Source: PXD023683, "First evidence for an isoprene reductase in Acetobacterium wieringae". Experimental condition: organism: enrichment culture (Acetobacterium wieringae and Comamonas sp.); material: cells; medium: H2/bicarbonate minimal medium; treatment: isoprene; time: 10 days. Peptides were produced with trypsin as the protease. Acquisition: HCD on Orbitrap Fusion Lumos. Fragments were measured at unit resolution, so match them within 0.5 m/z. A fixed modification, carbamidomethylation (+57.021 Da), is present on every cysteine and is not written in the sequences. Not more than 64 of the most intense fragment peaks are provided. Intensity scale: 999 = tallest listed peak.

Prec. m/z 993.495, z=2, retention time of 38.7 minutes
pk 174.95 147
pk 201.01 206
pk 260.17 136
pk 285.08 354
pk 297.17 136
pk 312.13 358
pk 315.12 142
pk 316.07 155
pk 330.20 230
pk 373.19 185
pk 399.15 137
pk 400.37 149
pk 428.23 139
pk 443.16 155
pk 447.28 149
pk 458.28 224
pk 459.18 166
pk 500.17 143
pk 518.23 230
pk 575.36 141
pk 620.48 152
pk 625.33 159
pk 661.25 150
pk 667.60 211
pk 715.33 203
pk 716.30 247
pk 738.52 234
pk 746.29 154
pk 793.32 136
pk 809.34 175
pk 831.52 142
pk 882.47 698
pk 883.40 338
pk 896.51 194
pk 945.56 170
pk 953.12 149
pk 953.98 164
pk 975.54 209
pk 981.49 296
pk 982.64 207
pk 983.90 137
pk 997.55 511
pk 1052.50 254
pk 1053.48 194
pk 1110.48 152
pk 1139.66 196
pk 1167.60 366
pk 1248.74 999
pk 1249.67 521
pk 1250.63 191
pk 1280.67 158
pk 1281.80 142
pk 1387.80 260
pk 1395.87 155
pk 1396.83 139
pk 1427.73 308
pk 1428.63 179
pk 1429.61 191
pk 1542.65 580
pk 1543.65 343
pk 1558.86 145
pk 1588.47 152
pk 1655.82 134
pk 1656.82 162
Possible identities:
1. GGISLYDLGITSAGYAENGK, probability 99%
Mods: none
Formula: C87H136N22O31
Monoisotopic mass: 1984.9742 Da
Backbone bonds with an ion: 12 of 19
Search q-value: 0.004
Fragment matches:
ion	m/z
y4+	447.28
y5+	518.23
y7+	738.52
y8+	809.34
y9+	896.51
y10+	997.55
y11+	1110.48
y12+	1167.60
y13+	1280.67
y14+	1395.87
y15+	1558.86
b4+	315.12
b5+	428.23
b13+	1248.74
y12-H2O++	575.36
b4-H2O+	297.17
a5+	400.37
b13+ 13C	1249.67
y13+ 13C	1281.80
y14+ 13C	1396.83